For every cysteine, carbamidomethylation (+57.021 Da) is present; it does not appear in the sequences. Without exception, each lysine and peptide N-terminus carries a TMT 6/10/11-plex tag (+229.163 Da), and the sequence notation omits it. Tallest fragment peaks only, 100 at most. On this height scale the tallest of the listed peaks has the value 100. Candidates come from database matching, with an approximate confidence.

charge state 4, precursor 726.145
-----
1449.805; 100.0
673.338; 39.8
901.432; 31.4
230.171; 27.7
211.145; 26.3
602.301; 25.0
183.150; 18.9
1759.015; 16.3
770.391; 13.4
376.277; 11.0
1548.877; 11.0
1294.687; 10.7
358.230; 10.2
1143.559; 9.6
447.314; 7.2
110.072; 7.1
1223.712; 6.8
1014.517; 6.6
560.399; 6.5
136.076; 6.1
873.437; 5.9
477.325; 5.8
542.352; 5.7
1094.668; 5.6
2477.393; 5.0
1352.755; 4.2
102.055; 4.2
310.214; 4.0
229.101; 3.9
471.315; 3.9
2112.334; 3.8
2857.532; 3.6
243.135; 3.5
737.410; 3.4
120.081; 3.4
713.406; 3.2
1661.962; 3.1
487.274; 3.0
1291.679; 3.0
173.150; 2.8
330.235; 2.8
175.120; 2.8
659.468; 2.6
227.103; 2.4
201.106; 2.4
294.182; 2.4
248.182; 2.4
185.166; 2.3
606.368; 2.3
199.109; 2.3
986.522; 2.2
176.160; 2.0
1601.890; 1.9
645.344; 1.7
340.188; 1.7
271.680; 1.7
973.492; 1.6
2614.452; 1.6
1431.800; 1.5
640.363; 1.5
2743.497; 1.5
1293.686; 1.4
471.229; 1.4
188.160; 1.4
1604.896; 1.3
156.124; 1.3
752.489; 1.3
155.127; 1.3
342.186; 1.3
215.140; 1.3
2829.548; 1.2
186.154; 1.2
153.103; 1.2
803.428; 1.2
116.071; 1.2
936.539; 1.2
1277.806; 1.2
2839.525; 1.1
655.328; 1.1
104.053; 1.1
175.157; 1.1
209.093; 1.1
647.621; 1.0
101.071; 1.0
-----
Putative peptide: QEDAPMIEPLVPEEKMETK (99%)
Mods: only the fixed ones; Chemical formula: C119[13C]12H216N25[15N]3O40S2; Monoisotopic mass: 2900.5484 Da; Intensity explained: 80%; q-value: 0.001; Organism: Homo sapiens; Neutral mass: 2900.551 Da; Order taken from the database: none
Fragment ions:
y1 +K 376.277
y2 +T 477.325
y3 +E 606.368
y4 +M 737.410
y5 +K 1094.668
y6 +E 1223.712
y7 +E 1352.755
y8 +P 1449.805
y9 +V 1548.877
y10 +L 1661.962
y11 +P 1759.015
b1 +Q 358.230
b2 +E 487.274
b3 +D 602.301
b4 +A 673.338
b5 +P 770.391
b6 +M 901.432
b7 +I 1014.517
b8 +E 1143.559
y8-H2O 1431.800
b4-H2O 655.328
a1 330.235
a4 645.344
a6 873.437
a7 986.522
int PL-CO 183.150
int EP-CO 199.109
int PM-CO 201.106
int EP-H2O 209.093
int PL 211.145
int IE-CO 215.140
int EP 227.103
int PM 229.101
int IE 243.135
int PLV 310.214
int IEP 340.188
int PMI 342.186
int PMIE 471.229
int PEEK 713.406
int PEEKME 973.492
imm(Q) 101.071
imm(E) 102.055
imm(M) 104.053
cleaved tag 230.171

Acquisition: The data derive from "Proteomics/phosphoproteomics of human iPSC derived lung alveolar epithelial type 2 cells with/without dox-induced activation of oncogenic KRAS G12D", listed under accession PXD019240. Taxonomy: Homo sapiens. The sample: strain: iPSC line with NKX2-1 GFP and SFTPC tdTomato reporters; material: iPSC-derived alveolar epithelial type 2 cells; genotype: doxycycline-inducible KRAS G12D in AAVS1; extract: whole proteome; tmt mix: doxycycline vs vehicle. Protein digestion was performed with trypsin. For these measurements the instrument was Q Exactive HF-X. The peak lists were processed by MaxQuant, which moves fragments of known charge to their 1+ m/z.